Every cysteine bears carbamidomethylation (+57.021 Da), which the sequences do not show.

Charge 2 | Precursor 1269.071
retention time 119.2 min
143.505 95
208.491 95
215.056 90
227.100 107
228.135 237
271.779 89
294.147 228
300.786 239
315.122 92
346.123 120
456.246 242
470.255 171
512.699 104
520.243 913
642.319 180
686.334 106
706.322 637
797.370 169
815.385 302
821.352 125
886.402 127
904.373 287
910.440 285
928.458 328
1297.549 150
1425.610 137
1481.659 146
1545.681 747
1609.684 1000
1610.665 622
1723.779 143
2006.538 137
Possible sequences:
* GLGLESEELPSQM[Oxidation]SIEDWPEM[Oxidation]K - 99%
Calculated mass: 2536.1349 Da
Bond coverage: 11 of 21
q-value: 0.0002
Source protein: Alpha-methylacyl-CoA racemase (Amacr, P70473)
Protein positions: 247-268
Species: Rattus norvegicus
Order taken from the database: G1-G3, L4-E5, S6-E7, P10-S11, M13-E16, P19-E20, M21-K22
Peak annotations: [(294.147, "y2"), (520.243, "y4"), (706.322, "y5"), (821.352, "y6"), (1297.549, "y10"), (1425.610, "y11"), (1609.684, "y13"), (228.135, "b3"), (470.255, "b5"), (686.334, "b7"), (815.385, "b8"), (928.458, "b9"), (456.246, "y4-CH4SO"), (1545.681, "y13-CH4SO"), (797.370, "b8-H2O"), (910.440, "b9-H2O"), (227.100, "internal-PE"), (346.123, "internal-ESE")]

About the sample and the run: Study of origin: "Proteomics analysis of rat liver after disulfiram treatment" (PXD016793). Sample organism: Rattus norvegicus. The sample: strain: Sprague-Dawley; material: liver; treatment: disulfiram; dose: 100 mg/kg body weight; medium: standard diet; time: 12 weeks. The digesting enzyme was trypsin. Precursors were fragmented using HCD; instrument: Q Exactive.